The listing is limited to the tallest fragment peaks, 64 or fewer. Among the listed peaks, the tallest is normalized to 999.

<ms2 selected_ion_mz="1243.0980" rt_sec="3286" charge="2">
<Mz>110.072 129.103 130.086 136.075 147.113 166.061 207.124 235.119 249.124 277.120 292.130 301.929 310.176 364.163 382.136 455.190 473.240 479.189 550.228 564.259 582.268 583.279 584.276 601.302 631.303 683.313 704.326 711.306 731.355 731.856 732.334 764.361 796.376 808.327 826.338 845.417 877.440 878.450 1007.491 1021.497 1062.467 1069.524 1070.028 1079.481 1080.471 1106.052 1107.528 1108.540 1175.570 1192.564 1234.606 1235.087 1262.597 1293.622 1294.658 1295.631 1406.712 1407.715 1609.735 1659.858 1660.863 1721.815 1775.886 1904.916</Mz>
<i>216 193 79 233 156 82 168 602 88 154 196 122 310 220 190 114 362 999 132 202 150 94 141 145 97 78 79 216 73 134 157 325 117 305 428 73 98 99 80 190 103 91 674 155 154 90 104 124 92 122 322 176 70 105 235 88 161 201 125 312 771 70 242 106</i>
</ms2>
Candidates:
  EFAPHEDPGVISVTEIYQYYK (confidence 0.99)
Precursor error: -1.4 ppm; Cleavages seen: 14 of 20; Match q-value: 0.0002; Measured neutral mass: 2484.181 Da; Residues the ladder does not order: E1-F2, P4-H5, P8-V10, S12-V13, T14-E15
Explained peaks: y1 (147.113) | y2 (310.176) | y3 (473.240) | y4 (601.302) | y5 (764.361) | y6 (877.440) | y8 (1107.528) | y10 (1293.622) | y11 (1406.712) | y14 (1659.858) | y18^2 (1069.524) | b2 (277.120) | b5 (582.268) | b6 (711.306) | b7 (826.338) | b10 (1079.481) | b11 (1192.564) | b16 (1721.815) | y1-H2O (129.103) | y1-NH3 (130.086) | y4-NH3 (584.276) | b5-H2O (564.259) | b7-H2O (808.327) | b12-H2O^2 (631.303) | b14-H2O^2 (731.355) | a2 (249.124) | a6 (683.313) | precursor-NH3^2 (1234.606) | int. PH-CO (207.124) | int. PH (235.119) | int. YQ (292.130) | int. PHE (364.163) | int. HED (382.136) | int. YQY (455.190) | int. PHED (479.189) | imm. H (110.072) | imm. Y (136.075) | y6 M+1 (878.450) | y8 M+1 (1108.540) | y11 M+1 (1407.715)

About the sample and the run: enzyme=trypsin. Fragmentation was carried out by HCD, with Q Exactive as the instrument.